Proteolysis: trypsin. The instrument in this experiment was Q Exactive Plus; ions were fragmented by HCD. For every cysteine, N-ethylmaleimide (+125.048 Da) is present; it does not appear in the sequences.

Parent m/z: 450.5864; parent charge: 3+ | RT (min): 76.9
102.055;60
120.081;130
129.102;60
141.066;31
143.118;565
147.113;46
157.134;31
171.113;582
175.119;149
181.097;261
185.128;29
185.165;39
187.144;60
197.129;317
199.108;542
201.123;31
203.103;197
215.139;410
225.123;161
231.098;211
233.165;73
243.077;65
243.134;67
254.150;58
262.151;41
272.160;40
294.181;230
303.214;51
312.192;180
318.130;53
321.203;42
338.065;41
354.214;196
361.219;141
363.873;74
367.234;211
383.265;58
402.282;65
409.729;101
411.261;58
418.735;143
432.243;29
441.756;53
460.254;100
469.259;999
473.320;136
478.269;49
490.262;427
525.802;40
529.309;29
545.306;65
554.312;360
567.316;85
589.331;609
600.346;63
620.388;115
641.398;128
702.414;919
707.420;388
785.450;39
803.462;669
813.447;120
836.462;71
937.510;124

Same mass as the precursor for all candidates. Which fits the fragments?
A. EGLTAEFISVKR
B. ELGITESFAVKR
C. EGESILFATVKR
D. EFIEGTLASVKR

(B)
Count the b and y ions that match: 4 for A, 14 for B, 4 for C and 3 for D.

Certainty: confident
Explained peaks: a1 at 102.055, immonium F at 120.081, y1 at 175.119, a2 at 215.139, b2-H2O at 225.123, b2 at 243.134, a3 at 272.160, y2 at 303.214, internal-TES at 318.130, y6²⁺ at 354.214, y3 at 402.282, y7-H2O²⁺ at 409.729, y7²⁺ at 418.735, y8-H2O²⁺ at 460.254, y8²⁺ at 469.259, y4 at 473.320, y9²⁺ at 525.802, y10-H2O²⁺ at 545.306, y10²⁺ at 554.312, y5 at 620.388, y6 at 707.420, y7 at 836.462, y8 at 937.510